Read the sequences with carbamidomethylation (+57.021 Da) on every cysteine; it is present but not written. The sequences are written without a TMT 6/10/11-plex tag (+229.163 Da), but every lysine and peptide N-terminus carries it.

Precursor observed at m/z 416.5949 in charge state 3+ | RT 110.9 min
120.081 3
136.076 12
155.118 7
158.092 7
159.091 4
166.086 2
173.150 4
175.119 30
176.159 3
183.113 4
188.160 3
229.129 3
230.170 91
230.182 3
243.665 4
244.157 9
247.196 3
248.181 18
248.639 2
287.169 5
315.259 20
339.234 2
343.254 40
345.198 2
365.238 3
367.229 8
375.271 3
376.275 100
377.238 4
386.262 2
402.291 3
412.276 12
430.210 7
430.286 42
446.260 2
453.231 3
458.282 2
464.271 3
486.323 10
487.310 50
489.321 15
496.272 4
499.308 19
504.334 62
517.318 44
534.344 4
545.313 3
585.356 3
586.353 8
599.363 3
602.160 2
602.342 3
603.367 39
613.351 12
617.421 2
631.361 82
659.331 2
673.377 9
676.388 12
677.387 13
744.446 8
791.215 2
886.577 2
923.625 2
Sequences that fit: {"ISSNIQK": "99%"}
PTMs: only the fixed ones
Elemental formula: C49[13C]8H100N12[15N]2O16
Monoisotopic mass: 1246.7651 Da
Mass error: -1.8 ppm
Share of listed intensity explained: 74%
Bonds covered: 6 of 6
Protein match: Syntaxin-7 (STX7, O15400)
Residues the ladder does not order: none
Peak annotations: y1 = 376.275, y2 = 504.334, y3 = 617.421, b1 = 343.254, b2 = 430.286, b3 = 517.318, b4 = 631.361, b5 = 744.446, y2-H2O = 486.323, y2-NH3 = 487.310, y2-NH3 2+ = 244.157, b2-H2O = 412.276, b3-H2O = 499.308, b4-H2O = 613.351, a1 = 315.259, a2 = 402.291, a3 = 489.321, a4 = 603.367, cleaved tag = 230.170

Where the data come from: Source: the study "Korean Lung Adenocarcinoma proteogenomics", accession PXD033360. Source species: Homo sapiens. Proteins were cut into peptides with trypsin. Spectra were acquired by HCD fragmentation; the instrument was Q Exactive.